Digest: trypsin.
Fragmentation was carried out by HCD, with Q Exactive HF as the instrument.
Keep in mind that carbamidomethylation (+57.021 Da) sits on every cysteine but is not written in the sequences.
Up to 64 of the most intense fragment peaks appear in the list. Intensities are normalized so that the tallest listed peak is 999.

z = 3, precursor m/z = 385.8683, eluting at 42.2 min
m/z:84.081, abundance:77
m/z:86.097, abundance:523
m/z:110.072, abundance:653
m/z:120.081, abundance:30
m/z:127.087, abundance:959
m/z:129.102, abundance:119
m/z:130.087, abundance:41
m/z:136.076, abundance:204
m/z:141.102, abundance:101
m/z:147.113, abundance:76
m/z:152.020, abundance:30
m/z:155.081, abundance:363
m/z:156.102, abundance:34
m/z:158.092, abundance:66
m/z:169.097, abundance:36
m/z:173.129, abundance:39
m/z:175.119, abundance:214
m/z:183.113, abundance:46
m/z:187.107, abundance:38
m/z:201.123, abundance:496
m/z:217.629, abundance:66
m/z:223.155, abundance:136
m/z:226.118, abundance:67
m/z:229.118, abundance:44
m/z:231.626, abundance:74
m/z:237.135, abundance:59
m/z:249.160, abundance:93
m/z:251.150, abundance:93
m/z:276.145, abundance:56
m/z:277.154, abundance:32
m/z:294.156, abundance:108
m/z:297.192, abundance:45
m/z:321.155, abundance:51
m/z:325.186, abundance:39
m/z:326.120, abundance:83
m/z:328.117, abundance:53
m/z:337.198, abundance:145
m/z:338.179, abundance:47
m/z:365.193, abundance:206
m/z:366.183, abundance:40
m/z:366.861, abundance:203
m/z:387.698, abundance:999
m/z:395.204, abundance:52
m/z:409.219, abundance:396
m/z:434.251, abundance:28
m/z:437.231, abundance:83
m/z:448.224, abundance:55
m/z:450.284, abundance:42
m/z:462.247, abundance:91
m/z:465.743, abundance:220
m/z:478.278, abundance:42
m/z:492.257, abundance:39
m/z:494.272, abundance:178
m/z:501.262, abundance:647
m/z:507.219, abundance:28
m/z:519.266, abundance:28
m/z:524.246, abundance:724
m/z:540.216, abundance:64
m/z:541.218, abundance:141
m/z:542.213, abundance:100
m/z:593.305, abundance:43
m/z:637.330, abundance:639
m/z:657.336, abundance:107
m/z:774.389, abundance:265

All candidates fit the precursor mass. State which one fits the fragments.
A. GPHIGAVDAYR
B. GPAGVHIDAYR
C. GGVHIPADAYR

B = GPAGVHIDAYR.

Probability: 0.99
Annotation: 86.097 Imm-L/I, 110.072 Imm-H, 127.087 a(2), 136.076 Imm-Y, 141.102 int(PA-CO), 155.081 b(2), 158.092 y(1)-NH3, 169.097 int(PA), 175.119 y(1), 201.123 int(ID-CO), 223.155 int(HI-CO), 226.118 b(3), 229.118 int(ID), 237.135 int(VH), 251.150 int(HI), 294.156 int(GVH), 321.155 y(2)-NH3, 325.186 int(PAGV), 338.179 y(2), 365.193 int(AGVH), 366.861 y(10) 3+, 387.698 y(6) 2+, 409.219 y(3), 437.231 y(7) 2+, 462.247 int(PAGVH), 465.743 y(8) 2+, 492.257 y(9)-H2O 2+, 501.262 y(9) 2+, 507.219 y(4)-NH3, 519.266 b(6), 524.246 y(4), 637.330 y(5), 774.389 y(6)